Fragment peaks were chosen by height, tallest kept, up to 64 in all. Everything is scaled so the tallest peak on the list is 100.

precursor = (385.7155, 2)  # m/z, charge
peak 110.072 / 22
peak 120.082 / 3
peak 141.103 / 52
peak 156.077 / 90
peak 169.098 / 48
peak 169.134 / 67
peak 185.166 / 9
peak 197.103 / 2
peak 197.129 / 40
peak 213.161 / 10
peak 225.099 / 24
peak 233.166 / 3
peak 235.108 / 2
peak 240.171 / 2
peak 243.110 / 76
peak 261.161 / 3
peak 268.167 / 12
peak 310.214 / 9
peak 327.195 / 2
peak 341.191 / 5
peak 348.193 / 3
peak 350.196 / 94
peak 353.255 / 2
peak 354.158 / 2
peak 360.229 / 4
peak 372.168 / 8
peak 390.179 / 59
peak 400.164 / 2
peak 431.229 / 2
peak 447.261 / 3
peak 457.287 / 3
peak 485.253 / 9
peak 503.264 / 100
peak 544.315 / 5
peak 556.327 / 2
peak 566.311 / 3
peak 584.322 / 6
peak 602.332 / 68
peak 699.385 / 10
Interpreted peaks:
ion	m/z
y1	156.08
y2	243.11
y3	390.18
y4	503.26
y5	602.33
y6	699.39
y6++	350.20
b2	169.10
b3	268.17
y2-H2O	225.10
y3-H2O	372.17
y4-H2O	485.25
y5-H2O	584.32
y6-H2O++	341.19
a2	141.10
a3	240.17
int(PV-CO)	169.13
int(VI-CO)	185.17
int(PV)	197.13
int(VI)	213.16
int(IF-CO)	233.17
int(FS)	235.11
int(IF)	261.16
int(PVI)	310.21
int(IFS)	348.19
int(VIF)	360.23
int(VIFS)	447.26
int(PVIF)	457.29
int(PVIFS)	544.32
imm(H)	110.07
imm(F)	120.08
Plausible peptides:
  APVIFSH	almost certain
Mods: none
Elemental formula: C37H55N9O9
Theoretical neutral mass: 769.4123 Da
Precursor mass error: +5.4 ppm
Matched intensity: 98%
Cleavages seen: 6 of 6
Residues whose order the peaks leave open: none

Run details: The sample was obtained from Homo sapiens. Fragmented by HCD.